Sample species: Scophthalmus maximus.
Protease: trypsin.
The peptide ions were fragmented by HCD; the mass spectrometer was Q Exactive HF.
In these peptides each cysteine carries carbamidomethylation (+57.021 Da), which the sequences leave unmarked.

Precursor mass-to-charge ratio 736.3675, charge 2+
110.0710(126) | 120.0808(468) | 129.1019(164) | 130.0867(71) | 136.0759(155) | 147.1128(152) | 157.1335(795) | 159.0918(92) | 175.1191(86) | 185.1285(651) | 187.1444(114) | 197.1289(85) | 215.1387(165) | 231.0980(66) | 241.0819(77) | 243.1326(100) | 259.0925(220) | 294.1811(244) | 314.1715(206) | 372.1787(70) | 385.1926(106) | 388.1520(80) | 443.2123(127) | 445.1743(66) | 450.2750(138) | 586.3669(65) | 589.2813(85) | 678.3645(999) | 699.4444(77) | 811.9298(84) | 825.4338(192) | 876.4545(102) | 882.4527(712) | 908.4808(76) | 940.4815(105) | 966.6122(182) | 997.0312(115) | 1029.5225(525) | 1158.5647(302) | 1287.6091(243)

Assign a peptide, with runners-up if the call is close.
ALEEFGFPMGVFK, probability 99%

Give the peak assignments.
imm F (120.0808) | y1-H2O (129.1019) | y1-NH3 (130.0867) | y1 (147.1128) | a2 (157.1335) | b2 (185.1285) | int. LE-CO (215.1387) | int. EE-CO (231.0980) | int. EE-H2O (241.0819) | int. LE (243.1326) | int. EE (259.0925) | y2 (294.1811) | b3 (314.1715) | int. LEE (372.1787) | int. PMGV (385.1926) | b4 (443.2123) | y4 (450.2750) | y6 (678.3645) | y7 (825.4338) | y8 (882.4527) | y9 (1029.5225) | y10 (1158.5647) | y11 (1287.6091)